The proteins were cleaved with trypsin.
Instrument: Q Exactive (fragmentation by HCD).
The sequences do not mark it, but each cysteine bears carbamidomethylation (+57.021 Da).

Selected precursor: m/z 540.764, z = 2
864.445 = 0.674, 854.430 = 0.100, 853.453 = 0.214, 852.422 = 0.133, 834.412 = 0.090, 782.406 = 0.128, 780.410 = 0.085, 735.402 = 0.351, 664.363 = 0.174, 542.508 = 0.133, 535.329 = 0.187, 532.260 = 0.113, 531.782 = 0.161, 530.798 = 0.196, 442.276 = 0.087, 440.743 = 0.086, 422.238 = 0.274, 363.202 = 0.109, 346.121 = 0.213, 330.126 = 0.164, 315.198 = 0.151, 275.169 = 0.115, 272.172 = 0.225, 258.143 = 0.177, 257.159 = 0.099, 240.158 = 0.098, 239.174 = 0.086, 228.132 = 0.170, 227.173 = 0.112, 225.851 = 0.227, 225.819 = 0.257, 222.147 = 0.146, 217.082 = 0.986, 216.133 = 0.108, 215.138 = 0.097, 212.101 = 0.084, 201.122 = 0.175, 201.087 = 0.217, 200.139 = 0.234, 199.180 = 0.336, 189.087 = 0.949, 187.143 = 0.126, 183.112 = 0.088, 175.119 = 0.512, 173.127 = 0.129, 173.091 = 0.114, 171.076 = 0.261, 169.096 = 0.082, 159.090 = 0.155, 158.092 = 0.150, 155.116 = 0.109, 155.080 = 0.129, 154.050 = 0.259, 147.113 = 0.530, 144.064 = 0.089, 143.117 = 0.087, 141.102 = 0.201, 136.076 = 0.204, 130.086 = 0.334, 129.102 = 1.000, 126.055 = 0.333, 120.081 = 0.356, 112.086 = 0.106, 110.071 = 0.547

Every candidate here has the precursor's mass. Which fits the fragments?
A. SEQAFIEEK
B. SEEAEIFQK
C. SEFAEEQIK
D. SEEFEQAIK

B

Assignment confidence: 0.99
Peak labels:
immonium F 120.081
y1-H2O 129.102
y1-NH3 130.086
y1 147.113
a2 189.087
b2 217.082
y2-H2O 257.159
y2-NH3 258.143
y2 275.169
internal EEA 330.126
b3 346.121
y3 422.238
y4 535.329
y5 664.363
y6 735.402
y7 864.445